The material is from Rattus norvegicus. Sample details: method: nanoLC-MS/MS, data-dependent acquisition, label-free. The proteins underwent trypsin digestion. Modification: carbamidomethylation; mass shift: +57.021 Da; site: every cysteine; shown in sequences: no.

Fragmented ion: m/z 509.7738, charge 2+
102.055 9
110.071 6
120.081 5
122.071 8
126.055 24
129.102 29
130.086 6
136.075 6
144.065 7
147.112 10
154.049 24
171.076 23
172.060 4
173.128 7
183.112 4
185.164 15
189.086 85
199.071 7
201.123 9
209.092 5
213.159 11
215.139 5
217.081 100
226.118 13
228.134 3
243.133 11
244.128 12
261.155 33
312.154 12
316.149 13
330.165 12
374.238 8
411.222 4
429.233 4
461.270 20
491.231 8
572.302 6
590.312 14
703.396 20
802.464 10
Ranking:
- SEVLESLNK (prob. 99%)
Modified residues: none
Marked peaks: imm(E) = 102.055; y1-H2O = 129.102; y1-NH3 = 130.086; y1 = 147.112; internal-SL-CO = 173.128; internal-SL-H2O = 183.112; internal-VL-CO = 185.164; a2 = 189.086; b2-H2O = 199.071; internal-SL = 201.123; internal-VL = 213.159; internal-LE-CO = 215.139; b2 = 217.081; internal-LN = 228.134; internal-LE = 243.133; y2-NH3 = 244.128; y2 = 261.155; internal-LES-H2O = 312.154; b3 = 316.149; internal-LES = 330.165; y3 = 374.238; b4-H2O = 411.222; b4 = 429.233; y4 = 461.270; y5-H2O = 572.302; y5 = 590.312; y6 = 703.396; y7 = 802.464